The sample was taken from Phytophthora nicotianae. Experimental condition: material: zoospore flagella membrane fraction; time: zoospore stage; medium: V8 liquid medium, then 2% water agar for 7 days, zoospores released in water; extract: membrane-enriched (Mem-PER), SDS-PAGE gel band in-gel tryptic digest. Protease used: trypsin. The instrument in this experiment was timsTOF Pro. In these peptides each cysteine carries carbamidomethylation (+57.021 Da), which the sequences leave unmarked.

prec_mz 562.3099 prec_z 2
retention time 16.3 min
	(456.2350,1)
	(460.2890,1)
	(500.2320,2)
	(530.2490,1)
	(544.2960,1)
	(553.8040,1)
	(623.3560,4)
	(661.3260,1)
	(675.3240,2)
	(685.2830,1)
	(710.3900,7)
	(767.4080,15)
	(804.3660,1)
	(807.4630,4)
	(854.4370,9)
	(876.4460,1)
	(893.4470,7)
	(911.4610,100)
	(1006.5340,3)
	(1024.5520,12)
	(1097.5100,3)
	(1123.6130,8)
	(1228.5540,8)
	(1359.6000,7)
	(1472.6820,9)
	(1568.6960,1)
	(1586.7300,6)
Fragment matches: 460.2890 y4, 623.3560 y5 +Y, 710.3900 y6 +S, 767.4080 y7 +G, 854.4370 y8 +S, 911.4610 y9 +G, 456.2350 y9(2+), 1024.5520 y10 +I, 893.4470 y9-18, 1006.5340 y10-18, 553.8040 precursor-17(2+), 1123.6130 precursor
Candidate peptides:
1) VIGSGSYSVVR, 0.99
Chemical formula: C49H82N14O16; Theoretical neutral mass: 1122.6033 Da; Mass error: +1.7 ppm; Matched intensity: 77%; Observed mass: 1122.605 Da